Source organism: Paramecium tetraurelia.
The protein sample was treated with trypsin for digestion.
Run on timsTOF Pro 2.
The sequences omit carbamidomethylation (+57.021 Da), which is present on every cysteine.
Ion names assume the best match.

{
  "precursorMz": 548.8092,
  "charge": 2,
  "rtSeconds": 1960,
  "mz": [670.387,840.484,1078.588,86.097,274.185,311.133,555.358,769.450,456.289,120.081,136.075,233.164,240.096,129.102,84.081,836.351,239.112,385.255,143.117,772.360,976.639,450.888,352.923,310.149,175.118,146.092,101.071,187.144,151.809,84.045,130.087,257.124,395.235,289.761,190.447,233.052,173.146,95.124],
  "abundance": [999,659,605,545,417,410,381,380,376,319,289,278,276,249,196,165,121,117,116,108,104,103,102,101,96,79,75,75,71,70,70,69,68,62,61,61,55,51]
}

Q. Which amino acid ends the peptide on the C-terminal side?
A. The residue is arginine (R).

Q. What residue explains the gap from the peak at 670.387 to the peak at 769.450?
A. The step is 99.063; valine (V) has residue mass 99.068 and matches it.

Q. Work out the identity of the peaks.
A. y1 175.118, y3 385.255, y4 456.289, y5 555.358, y6 670.387, y7 769.450, y8 840.484, b2 257.124, b2-H2O 239.112, b2-NH3 240.096, b3-H2O 310.149, b3-NH3 311.133, a1 101.071, imm. Q-NH3 84.045, imm. L/I 86.097

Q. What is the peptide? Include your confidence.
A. QQAVDVAPIR
Match confidence: 99%
Other contenders: n/a

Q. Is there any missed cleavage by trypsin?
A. There are none.

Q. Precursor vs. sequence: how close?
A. The error is +0.2 ppm, given a calculated m/z of 548.8091.

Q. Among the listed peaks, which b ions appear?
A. b2.